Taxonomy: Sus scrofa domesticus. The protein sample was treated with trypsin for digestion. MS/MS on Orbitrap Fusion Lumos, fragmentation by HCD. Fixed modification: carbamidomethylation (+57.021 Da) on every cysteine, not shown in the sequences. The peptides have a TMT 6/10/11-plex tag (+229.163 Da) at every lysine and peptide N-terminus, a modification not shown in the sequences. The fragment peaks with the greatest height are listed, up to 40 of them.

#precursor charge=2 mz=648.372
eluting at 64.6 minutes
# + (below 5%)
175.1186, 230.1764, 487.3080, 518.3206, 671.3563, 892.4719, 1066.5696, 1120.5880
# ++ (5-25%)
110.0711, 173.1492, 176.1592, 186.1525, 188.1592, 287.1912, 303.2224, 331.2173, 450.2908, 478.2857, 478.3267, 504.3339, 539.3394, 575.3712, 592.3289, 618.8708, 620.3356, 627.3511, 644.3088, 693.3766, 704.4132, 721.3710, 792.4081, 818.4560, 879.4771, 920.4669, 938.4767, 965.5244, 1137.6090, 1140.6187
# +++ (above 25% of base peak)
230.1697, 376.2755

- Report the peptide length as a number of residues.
  The peptide is 7 residues long.

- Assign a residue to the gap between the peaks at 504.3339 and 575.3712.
  The observed gap, 71.0373, agrees with the residue mass of alanine (A), 71.0371.

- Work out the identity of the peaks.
  m/z 230.17: whole tag
m/z 376.28: y1
m/z 721.37: b4
m/z 331.22: b1
m/z 575.37: y3
m/z 693.38: a4
m/z 792.41: b5
m/z 592.33: b3
m/z 504.33: y2
m/z 965.52: y6
m/z 303.22: a1
m/z 478.29: b2
m/z 920.47: b6
m/z 818.46: y5
m/z 450.29: a2
m/z 704.41: y4
m/z 487.31: y2-NH3
m/z 892.47: a6

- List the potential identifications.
  #1 TFNEAQK | almost certain, 99%

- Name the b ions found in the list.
  b1, b2, b3, b4, b5 and b6.

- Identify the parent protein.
  C-type lectin domain-containing protein (LOC110259262, A0A286ZIU8), residues 119 to 125 (other genes whose proteins hold it: 1).

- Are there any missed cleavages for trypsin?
  Missed cleavages: none.

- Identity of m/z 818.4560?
  Peak at m/z 818.4560, assigned y5: the last 5 residues (NEAQK), charge 1+.